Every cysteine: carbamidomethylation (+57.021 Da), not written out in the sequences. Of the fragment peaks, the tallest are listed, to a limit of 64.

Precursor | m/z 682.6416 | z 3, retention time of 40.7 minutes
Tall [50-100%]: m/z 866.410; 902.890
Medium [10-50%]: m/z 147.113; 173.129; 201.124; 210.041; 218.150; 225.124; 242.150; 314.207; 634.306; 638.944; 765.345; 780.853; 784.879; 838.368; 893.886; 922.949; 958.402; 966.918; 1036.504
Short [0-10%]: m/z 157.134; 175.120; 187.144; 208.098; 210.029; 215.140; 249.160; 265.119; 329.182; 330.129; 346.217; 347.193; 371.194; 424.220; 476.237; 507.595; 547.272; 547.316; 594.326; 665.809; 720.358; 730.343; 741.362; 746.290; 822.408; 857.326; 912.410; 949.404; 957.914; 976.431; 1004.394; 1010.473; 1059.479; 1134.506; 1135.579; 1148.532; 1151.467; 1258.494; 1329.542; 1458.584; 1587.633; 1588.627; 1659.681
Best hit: LQEDTERDFFMSAEEAK
Est. probability: 99%
Other candidates: none close
PTMs: none; Elemental formula: C87H132N22O33S; Precursor error: -0.9 ppm; Matched intensity: 56%; Source protein: ATP-dependent Clp protease proteolytic subunit 2 (clpP2, Q59993); Position in protein: 185-201; Species: Synechocystis sp.; Stretches of unproven order: T5-E6, R7-D8
Marked peaks: y1 at 147.113; y2 at 218.150; y3 at 347.193; y4 at 476.237; y5 at 547.272; y6 at 634.306; y7 at 765.345; y8 at 912.410; y9 at 1059.479; y11²⁺ at 665.809; y13²⁺ at 780.853; y14²⁺ at 838.368; y15²⁺ at 902.890; y16²⁺ at 966.918; b2 at 242.150; b3 at 371.194; b9 at 1134.506; y2-NH3 at 201.124; y3-H2O at 329.182; y15-H2O²⁺ at 893.886; y16-H2O²⁺ at 957.914; y16-NH3²⁺ at 958.402; b2-NH3 at 225.124; int. AEE at 330.129

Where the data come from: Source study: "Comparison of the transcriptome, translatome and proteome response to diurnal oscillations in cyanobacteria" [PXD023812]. The sample was obtained from Synechocystis sp. PCC 6803 substr. GT-I. The sample: strain: PCC 6803 substrain GT-I; material: cells; medium: BG-11; setting: turbidostat photobioreactor, artificial day-night light regime, 7% CO2. The digesting enzyme was trypsin. Fragmentation by HCD; spectra measured on Q Exactive HF.